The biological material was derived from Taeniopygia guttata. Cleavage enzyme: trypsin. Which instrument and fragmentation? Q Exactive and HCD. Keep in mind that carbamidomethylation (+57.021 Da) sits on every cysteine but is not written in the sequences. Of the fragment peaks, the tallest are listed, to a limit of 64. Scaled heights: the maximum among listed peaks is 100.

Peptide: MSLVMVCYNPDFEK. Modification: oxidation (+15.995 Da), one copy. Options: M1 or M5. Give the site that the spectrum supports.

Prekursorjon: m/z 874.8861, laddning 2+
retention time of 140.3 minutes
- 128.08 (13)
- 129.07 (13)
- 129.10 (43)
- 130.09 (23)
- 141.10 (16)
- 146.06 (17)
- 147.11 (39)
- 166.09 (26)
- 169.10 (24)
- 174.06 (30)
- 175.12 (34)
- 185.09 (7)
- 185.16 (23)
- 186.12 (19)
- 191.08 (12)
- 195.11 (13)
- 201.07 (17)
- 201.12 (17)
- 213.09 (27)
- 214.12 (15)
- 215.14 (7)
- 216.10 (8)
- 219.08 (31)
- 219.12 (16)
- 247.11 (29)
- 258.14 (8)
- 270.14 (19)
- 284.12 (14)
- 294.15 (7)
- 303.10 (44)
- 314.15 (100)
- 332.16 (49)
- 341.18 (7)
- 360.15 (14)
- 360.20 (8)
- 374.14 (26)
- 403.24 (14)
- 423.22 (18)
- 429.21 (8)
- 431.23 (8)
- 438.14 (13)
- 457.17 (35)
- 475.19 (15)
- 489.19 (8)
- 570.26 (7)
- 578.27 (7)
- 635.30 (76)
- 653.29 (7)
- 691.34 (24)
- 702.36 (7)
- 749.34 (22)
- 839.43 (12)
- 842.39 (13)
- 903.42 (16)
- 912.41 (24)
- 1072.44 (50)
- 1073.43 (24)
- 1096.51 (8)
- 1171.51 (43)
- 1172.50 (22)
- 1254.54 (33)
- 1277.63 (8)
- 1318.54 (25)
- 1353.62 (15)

Localization to M5 is in line with b(2) at 219.08, b(3) at 332.16 and y(10) at 1318.54; localization to M1 is not. The location is M5: MSLVM[+15.9949]VCYNPDFEK.

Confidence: 99%
Annotated peaks:
mz,ion
129.10,y(1)-18
130.09,y(1)-17
147.11,y(1)
185.09,internal PD-28
191.08,a(2)
201.07,b(2)-18
201.12,internal SL
213.09,internal PD
219.08,b(2)
219.12,internal VM[+15.9949]-28
247.11,internal VM[+15.9949]
258.14,y(2)-18
314.15,b(3)-18
332.16,b(3)
360.15,internal PDF
360.20,internal LVM[+15.9949]
403.24,a(4)
423.22,y(3)
431.23,b(4)
438.14,internal CYN
489.19,internal PDFE
578.27,b(5)
635.30,y(5)
749.34,y(6)
912.41,y(7)
1072.44,y(8)
1171.51,y(9)
1254.54,y(10)-64
1318.54,y(10)
1353.62,y(11)-64